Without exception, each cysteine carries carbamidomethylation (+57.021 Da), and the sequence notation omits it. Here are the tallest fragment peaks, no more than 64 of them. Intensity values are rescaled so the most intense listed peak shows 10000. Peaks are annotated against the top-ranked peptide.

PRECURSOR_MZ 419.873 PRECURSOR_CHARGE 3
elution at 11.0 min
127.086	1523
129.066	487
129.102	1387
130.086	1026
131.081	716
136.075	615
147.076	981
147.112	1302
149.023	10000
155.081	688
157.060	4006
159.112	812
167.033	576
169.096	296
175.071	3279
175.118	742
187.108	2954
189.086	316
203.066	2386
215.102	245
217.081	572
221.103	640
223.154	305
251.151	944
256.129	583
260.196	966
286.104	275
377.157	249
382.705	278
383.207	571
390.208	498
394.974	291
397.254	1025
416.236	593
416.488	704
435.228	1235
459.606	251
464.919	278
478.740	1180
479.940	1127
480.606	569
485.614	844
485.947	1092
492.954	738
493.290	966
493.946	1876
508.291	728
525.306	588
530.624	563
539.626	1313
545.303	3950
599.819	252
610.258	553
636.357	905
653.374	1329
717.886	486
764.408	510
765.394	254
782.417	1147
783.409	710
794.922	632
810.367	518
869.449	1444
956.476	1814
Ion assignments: y1 +K at 147.112, y2 +L at 260.196, y3 +H at 397.254, y4 +Q at 525.306, y5 +Q at 653.374, y6 +E at 782.417, y7 +S at 869.449, y7++ at 435.228, y8 +S at 956.476, y8++ at 478.740, b2 +SD at 203.066, y1-H2O at 129.102, y1-NH3 at 130.086, y4-NH3 at 508.291, y5-NH3 at 636.357, y6-H2O at 764.408, y6-NH3 at 765.394, y6-H2O++ at 382.705, a2 at 175.071
Putative IDs:
1) SDVSSEQQHLK: very strong, 99%
Modified residues: none
Elemental formula: C51H84N16O21
Calculated monoisotopic mass: 1256.5997 Da
Matched intensity: 32%
Cleavages seen: 9 of 10
Precursor neutral mass: 1256.597 Da
Order not shown by the fragments: S1-D2

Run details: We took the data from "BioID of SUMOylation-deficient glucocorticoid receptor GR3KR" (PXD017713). The sample material stems from Homo sapiens. Recorded for this sample: strain: Flp-In 293 T-REx; material: cells; genotype: BirA*-GR3KR SUMOylation-deficient glucocorticoid receptor (K277,293,703R), tetracycline-inducible; treatment: dexamethasone; time: 6 h; extract: Strep-Tactin biotin pull-down. The protein sample was treated with trypsin for digestion. MS2 spectra: HCD, acquired on LTQ Orbitrap Elite.